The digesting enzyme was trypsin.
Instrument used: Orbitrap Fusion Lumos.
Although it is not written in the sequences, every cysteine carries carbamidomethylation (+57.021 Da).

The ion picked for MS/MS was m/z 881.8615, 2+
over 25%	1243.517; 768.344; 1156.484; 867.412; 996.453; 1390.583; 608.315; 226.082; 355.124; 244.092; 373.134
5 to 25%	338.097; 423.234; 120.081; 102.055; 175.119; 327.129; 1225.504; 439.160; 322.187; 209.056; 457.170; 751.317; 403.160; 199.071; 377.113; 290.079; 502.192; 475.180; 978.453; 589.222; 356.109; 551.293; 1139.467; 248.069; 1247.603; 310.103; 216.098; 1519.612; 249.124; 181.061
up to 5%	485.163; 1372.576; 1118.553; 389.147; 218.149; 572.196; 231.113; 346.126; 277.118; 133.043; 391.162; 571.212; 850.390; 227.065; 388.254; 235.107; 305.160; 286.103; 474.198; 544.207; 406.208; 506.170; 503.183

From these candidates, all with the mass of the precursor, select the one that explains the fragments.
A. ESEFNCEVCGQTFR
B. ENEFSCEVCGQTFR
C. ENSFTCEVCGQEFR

It's B: ENEFSCEVCGQTFR. Matched fragment ions of the b and y series: 10 for A, 13 for B and 4 for C.

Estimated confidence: 99%
Fragment ions: {"1243.517": "y10", "768.344": "y6", "1156.484": "y9", "867.412": "y7", "996.453": "y8", "1390.583": "y11", "608.315": "y5", "226.082": "b2-H2O", "355.124": "b3-H2O", "244.092": "b2", "373.134": "b3", "423.234": "y3", "120.081": "immonium F", "102.055": "a1", "175.119": "y1", "1225.504": "y10-H2O", "322.187": "y2", "751.317": "y6-NH3", "377.113": "int(SCE)", "290.079": "int(CE)", "502.192": "b4-H2O", "589.222": "b5-H2O", "356.109": "b3-NH3", "551.293": "y4", "1139.467": "y9-NH3", "248.069": "int(SC)", "216.098": "a2", "249.124": "int(TF)", "1372.576": "y11-H2O", "389.147": "int(CEV)", "231.113": "int(TF-H2O)", "277.118": "int(EF)", "133.043": "immonium C(cam)", "391.162": "int(NEF)", "850.390": "y7-NH3", "227.065": "b2-NH3", "235.107": "int(FS)", "305.160": "y2-NH3", "406.208": "y3-NH3"}